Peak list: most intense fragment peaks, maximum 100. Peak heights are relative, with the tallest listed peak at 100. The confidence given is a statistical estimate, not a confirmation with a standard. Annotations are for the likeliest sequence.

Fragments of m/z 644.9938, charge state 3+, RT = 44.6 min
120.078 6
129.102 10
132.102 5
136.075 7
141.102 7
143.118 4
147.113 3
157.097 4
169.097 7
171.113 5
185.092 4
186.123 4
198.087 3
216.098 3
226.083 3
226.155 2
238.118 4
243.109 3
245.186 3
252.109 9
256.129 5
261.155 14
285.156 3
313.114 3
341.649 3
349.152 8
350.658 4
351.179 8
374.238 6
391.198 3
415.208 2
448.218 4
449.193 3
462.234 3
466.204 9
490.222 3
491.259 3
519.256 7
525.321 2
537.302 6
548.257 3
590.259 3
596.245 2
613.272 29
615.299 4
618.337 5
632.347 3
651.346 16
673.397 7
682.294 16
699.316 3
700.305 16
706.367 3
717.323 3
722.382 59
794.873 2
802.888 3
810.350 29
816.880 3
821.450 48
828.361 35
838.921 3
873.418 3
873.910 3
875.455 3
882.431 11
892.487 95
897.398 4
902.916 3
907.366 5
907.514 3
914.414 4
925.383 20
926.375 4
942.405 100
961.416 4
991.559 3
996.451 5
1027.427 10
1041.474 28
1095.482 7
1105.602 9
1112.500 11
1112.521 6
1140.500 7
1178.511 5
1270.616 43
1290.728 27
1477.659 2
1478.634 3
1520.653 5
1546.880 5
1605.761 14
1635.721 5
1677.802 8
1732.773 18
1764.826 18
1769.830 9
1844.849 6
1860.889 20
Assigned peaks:
* 129.102 = y1-H2O
* 136.075 = imm Y
* 143.118 = int(VA-CO)
* 147.113 = y1
* 171.113 = int(VA)
* 198.087 = int(SQ-H2O)
* 216.098 = int(SQ)
* 243.109 = int(QN)
* 252.109 = b2
* 261.155 = y2
* 285.156 = int(NVA)
* 341.649 = b6-H2O++
* 349.152 = int(ANY)
* 350.658 = b6++
* 351.179 = b3
* 374.238 = y3
* 391.198 = int(NYI)
* 448.218 = int(VANY)
* 462.234 = int(ANYI)
* 466.204 = b4
* 537.302 = y4
* 596.245 = b5-NH3
* 613.272 = b5
* 651.346 = y5
* 682.294 = b6-H2O
* 700.305 = b6
* 722.382 = y6
* 810.350 = b7-H2O
* 821.450 = y7
* 828.361 = b7
* 875.455 = y8-NH3
* 892.487 = y8
* 914.414 = a8
* 925.383 = b8-NH3
* 942.405 = b8
* 991.559 = y9
* 1041.474 = b9
* 1095.482 = b10-NH3
* 1105.602 = y10
* 1112.521 = b10
* 1769.830 = b16-NH3
Possible identities:
- NHVDFSQNVAVANYINK - 99%
Chemical formula: C85H129N25O27; Calculated mass: 1931.9490 Da; Precursor mass error: +5.5 ppm; Share of listed intensity explained: 64%; Protein match: Neuroserpin (SERPINI1, Q99574); Taxon: Homo sapiens; Measured neutral mass: 1931.960 Da; Order taken from the database: N1-H2

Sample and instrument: Organism of origin: Homo sapiens. Conditions of this sample: strain: C1R.B*07:02; material: B-lymphoblastoid cells; genotype: transfected with HLA-B*07:02; treatment: uninfected; extract: HLA class I peptides immunopurified with W6/32 antibody; fraction: pool 7. A protease was not used on the sample before the peptides were measured. Which instrument? Q Exactive.